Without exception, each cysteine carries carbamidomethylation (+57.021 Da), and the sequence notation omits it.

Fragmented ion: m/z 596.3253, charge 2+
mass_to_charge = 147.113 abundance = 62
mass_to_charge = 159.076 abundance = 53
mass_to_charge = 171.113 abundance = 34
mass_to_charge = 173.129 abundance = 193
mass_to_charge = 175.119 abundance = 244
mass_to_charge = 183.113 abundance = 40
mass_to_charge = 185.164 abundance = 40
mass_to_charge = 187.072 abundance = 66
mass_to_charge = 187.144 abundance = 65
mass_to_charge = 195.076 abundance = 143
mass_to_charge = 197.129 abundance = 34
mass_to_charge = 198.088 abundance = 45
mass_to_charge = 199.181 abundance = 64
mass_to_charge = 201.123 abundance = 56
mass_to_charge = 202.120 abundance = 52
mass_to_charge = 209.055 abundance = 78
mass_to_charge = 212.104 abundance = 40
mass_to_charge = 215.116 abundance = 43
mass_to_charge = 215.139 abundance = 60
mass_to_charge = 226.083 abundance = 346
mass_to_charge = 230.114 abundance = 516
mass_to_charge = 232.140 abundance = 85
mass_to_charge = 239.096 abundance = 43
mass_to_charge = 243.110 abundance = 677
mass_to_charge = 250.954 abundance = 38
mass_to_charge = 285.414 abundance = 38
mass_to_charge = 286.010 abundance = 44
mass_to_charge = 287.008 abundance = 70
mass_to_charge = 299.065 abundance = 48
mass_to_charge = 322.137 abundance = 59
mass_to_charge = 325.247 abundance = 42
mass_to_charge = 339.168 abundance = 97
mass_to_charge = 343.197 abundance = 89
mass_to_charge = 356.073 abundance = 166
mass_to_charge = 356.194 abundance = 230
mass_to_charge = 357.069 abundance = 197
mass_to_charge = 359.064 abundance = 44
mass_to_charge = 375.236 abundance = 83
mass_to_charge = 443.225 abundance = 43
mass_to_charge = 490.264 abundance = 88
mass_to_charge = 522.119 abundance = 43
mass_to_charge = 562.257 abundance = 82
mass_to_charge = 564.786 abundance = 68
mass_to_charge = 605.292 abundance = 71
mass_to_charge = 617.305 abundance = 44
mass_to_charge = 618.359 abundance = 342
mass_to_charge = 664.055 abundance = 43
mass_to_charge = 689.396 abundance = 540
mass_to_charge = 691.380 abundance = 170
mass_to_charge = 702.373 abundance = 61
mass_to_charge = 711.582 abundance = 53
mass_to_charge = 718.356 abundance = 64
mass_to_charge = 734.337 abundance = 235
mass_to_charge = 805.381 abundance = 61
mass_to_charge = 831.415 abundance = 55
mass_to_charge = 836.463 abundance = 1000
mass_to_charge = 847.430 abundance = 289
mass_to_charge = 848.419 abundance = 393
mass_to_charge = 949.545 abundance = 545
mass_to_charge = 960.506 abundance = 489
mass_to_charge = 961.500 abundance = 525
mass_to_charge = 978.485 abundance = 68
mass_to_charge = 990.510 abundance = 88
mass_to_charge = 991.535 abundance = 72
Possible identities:
#1 NQLFATTQIR (firm)
Modified residues: none | Formula: C52H86N16O16 | Calculated mass: 1190.6408 Da | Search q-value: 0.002 | Protein match: Uncharacterized protein (B9G79_12480, A0A1Z3NA25) | Residues: 141-150
Identified fragments: y7 (836.463) | b2 (243.110) | y8 (949.545) | y6 (689.396) | b2-NH3 (226.083) | y5 (618.359) | y1 (175.119) | b3 (356.194) | b3-NH3 (339.168) | a2 (215.116)
Further peaks fit a co-eluting peptide: TQLLEDDSLR/2 at m/z 595.31, with b2 (230.114) | b3 (343.197) | y3 (375.236) | y4 (490.264) | y5 (605.292) | y6 (734.337) | y8 (960.506)

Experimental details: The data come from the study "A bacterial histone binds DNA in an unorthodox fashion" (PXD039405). Conditions of this sample: organism: Bdellovibrio bacteriovorus; material: cells; extract: whole cell extract; method: Q Exactive, HCD, 120 min gradient. The proteins were cleaved with trypsin. Fragmentation used: HCD.